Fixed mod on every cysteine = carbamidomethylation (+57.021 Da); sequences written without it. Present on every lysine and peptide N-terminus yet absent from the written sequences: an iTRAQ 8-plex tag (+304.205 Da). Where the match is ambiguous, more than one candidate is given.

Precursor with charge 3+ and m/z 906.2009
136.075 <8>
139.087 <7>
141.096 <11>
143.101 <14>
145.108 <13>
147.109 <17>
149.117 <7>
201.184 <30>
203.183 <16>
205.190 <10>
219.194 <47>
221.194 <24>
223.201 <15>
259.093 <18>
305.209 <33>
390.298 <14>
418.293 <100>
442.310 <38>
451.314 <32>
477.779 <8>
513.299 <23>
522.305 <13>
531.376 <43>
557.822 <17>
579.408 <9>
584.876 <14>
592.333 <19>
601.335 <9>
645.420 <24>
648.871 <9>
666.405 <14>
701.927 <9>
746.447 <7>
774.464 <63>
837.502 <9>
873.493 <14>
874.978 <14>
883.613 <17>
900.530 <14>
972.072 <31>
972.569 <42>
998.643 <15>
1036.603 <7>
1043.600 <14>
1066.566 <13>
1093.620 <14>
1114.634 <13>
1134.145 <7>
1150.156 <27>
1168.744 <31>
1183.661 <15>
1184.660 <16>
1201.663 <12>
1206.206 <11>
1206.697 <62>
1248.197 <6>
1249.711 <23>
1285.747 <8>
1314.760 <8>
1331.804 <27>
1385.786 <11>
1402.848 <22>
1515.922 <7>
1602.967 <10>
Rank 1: IINEPTAASLAYGLDKK
Est. probability: 99%
Other contenders: n/a
Modified residues: only the fixed ones
Precursor mass error: -4.8 ppm
Explained intensity: 60%
Cleavages seen: 14 of 16
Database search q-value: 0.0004
From protein: Chaperone protein dnaK (dnaK, A0T0H7)
Position in protein: 168-184
Species: Phaeodactylum tricornutum
Observed mass: 2715.581 Da
Peaks accounted for: {"418.293": "b1", "774.464": "b4", "531.376": "b2", "972.569": "b6", "442.310": "y2 2+", "305.209": "tag ion", "451.314": "y1", "1168.744": "y5", "972.072": "y13 2+", "1150.156": "y16 2+", "1331.804": "y6", "645.420": "b3", "1402.848": "y7", "883.613": "y2", "1184.660": "b9-H2O isotope", "998.643": "y3", "1183.661": "b9-H2O", "666.405": "y6 2+", "1093.620": "y15 2+", "584.876": "y5 2+", "390.298": "a1", "900.530": "prec-NH3 3+", "1043.600": "b7", "1114.634": "b8", "1201.663": "b9", "1385.786": "b11", "1602.967": "y9", "701.927": "y7 2+", "837.502": "y10 2+", "136.075": "imm(Y)", "1314.760": "b10", "1036.603": "y14 2+", "1515.922": "y8"}

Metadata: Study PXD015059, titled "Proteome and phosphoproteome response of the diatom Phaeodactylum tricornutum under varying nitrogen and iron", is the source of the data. Source species: Phaeodactylum tricornutum. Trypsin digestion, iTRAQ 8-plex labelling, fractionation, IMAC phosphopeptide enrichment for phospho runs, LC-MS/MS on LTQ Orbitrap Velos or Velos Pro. Recorded for this sample: material: cells. The digestion used trypsin. Instrument = LTQ Orbitrap Velos.